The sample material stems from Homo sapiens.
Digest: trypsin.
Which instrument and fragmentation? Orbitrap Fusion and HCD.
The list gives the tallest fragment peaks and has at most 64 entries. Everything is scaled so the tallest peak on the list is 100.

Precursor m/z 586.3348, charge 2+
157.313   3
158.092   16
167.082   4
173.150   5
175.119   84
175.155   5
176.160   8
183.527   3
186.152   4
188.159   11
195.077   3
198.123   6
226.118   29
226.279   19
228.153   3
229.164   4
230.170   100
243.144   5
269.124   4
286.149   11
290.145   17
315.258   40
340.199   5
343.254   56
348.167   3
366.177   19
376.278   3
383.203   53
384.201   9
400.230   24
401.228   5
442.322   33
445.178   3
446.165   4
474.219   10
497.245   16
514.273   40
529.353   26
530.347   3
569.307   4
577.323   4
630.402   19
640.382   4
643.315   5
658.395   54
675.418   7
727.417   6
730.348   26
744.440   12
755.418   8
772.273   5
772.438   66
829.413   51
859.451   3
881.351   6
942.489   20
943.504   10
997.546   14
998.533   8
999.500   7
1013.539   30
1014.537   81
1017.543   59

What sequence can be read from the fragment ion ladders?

The precursor m/z of 586.3348 at charge 2+ translates to a neutral mass of 1170.655 Da.

y ladder from the C-terminus, baseline water + proton = 19.018:
y1 175.119: +156.101 = R
y3 400.230: +225.111 = tentatively P + Q, order unknown
y4 514.273: +114.043 = N
y5 643.315: +129.042 = E
y6 730.348: +87.033 = S
y7 829.413: +99.065 = V
Gap from the last y ion to MH+: 342.25 = L/I with the terminal +229.16

Reading from the N-terminal end, the b series starts at a proton (1.007):
b1 343.254: +342.247 = L/I with the terminal +229.16
b2 442.322: +99.068 = V
b3 529.353: +87.031 = S
b4 658.395: +129.042 = E
b5 772.438: +114.043 = N
b7 997.546: +225.108 = tentatively P + Q, order unknown
Delta mass, final b ion to full peptide (MH+ minus water): 156.11 = R

Putting the steps together: [+229.1629]-LVSEN(225.108 Da)R. This is not a full sequence. Mass does not tell L from I, so L stands for either.

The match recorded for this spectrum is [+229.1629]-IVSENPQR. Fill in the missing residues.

PQ accounts for the 225.108 gap (calc. 225.111).
Its calculated mass is 1170.656 Da, and the precursor gives 1170.655.

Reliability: 0.99
Labelled peaks: {"y1-NH3": 158.092, "y1": 175.119, "int(PQ-CO)": 198.123, "int(PQ)": 226.118, "intact tag": 230.170, "y2-NH3": 286.149, "a1": 315.258, "b1": 343.254, "y3-NH3": 383.203, "y3": 400.230, "b2": 442.322, "y4-NH3": 497.245, "y4": 514.273, "b3": 529.353, "a4": 630.402, "b4-H2O": 640.382, "y5": 643.315, "b4": 658.395, "y6": 730.348, "a5": 744.440, "b5-NH3": 755.418, "b5": 772.438, "y7": 829.413, "b7": 997.546}